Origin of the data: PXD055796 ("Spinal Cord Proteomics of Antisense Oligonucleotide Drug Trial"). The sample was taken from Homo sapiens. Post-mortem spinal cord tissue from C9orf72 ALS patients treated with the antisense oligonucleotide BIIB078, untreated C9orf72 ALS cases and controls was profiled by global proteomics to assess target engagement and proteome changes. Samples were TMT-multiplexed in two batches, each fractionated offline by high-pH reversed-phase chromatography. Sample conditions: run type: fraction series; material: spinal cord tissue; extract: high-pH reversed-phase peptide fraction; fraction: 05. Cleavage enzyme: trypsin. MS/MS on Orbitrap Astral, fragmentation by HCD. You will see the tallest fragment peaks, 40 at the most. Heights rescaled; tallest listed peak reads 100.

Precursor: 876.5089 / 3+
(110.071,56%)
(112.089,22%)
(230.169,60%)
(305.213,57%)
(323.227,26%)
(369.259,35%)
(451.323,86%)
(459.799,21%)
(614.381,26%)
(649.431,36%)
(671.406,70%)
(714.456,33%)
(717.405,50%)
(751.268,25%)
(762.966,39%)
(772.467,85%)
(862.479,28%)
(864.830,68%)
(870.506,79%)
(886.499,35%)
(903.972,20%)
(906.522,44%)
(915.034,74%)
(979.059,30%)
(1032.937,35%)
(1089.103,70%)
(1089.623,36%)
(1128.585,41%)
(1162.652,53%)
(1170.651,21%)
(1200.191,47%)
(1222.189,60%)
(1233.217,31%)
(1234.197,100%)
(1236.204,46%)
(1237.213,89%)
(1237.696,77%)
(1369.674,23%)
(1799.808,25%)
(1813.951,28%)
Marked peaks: 451.323 [y1 +K(+304.21)] | 614.381 [y2 +Y] | 671.406 [y3 +G] | 886.499 [y5 +SQ] | 369.259 [b1²⁺ +(+304.21)-K(+304.21)] | 714.456 [b4²⁺ +K(+304.21)EE] | 915.034 [b8²⁺] | 979.059 [b9²⁺ +Q] | 1089.103 [b11²⁺ +GY] | 762.966 [b5-H2O²⁺] | 906.522 [b8-NH3²⁺] | 870.506 [prec-H2O³⁺] | 305.213 [tag ion]
Best match: (+304.21)-K(+304.21)K(+304.21)EEDQASQGYK(+304.21) 99%
PTMs: a TMTpro tag on the N-terminus, a TMTpro tag on K1, a TMTpro tag on K2 and a TMTpro tag on K12
Monoisotopic mass: 2626.5073 Da
Matched intensity: 36%
Backbone bonds with an ion: 7 of 11
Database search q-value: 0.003
Protein's organism: Homo sapiens
Neutral mass: 2626.505 Da